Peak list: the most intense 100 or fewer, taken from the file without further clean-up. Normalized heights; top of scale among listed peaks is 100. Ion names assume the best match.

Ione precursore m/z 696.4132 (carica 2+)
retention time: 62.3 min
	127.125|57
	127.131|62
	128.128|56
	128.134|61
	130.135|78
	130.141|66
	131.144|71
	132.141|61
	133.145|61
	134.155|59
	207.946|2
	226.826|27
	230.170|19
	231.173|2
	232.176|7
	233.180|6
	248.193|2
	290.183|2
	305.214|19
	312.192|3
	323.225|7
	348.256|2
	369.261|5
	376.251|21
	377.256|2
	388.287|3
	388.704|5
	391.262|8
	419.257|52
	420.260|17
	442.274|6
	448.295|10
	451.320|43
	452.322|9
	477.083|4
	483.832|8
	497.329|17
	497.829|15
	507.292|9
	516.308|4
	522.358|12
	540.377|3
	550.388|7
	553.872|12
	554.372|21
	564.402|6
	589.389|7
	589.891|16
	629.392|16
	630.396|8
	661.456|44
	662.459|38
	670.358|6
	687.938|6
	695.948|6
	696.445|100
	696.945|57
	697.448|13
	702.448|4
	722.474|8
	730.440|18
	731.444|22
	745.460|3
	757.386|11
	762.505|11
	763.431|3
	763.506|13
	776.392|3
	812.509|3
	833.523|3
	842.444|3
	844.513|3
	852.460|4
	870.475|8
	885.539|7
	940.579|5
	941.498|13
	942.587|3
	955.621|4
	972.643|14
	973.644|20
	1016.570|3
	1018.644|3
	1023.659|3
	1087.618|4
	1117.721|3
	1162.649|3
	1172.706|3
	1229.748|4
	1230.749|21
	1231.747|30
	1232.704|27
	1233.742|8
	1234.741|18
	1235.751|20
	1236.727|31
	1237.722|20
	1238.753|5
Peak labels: y1 +K(tmtpro) = 451.320, y2 +A = 522.358, y4 +SI = 722.474, y5 +Y = 885.539, y6 +M = 1016.570, b1 +(tmtpro)-A = 376.251, b2 +M = 507.292, b3 +Y = 670.358, b4 +S = 757.386, b5 +I = 870.475, b6 +A = 941.498, b5-18 = 852.460, a1 = 348.256, tag ion = 305.214, reporter = 127.125, reporter = 127.131, reporter = 128.128, reporter = 128.134, reporter = 130.135, reporter = 130.141, reporter = 131.144, reporter = 132.141, reporter = 133.145, reporter = 134.155, b1 iso1 = 377.256, y1 iso1 = 452.322
Suggested sequence: (tmtpro)-AMYSIAK(tmtpro)
Reliability: high, 99%
Modified residues: a TMTpro tag on the N-terminus and a TMTpro tag on K7; Formula: C51[13C]14H108N10[15N]4O16S; Calculated mass: 1390.8140 Da; Precursor mass error: -1.5 ppm; Matched intensity: 47%; Order taken from the database: none
Looks chimeric with: (tmtpro)-NPLTPIK(tmtpro), 2+, precursor 695.95. Ions: b2 = 516.308, y2 = 564.402, b3 = 629.392, y3 = 661.456, b4 = 730.440, y4 = 762.505, b6 = 940.579, y6 = 972.643

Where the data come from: Digested with trypsin. MS used: Orbitrap Fusion Lumos.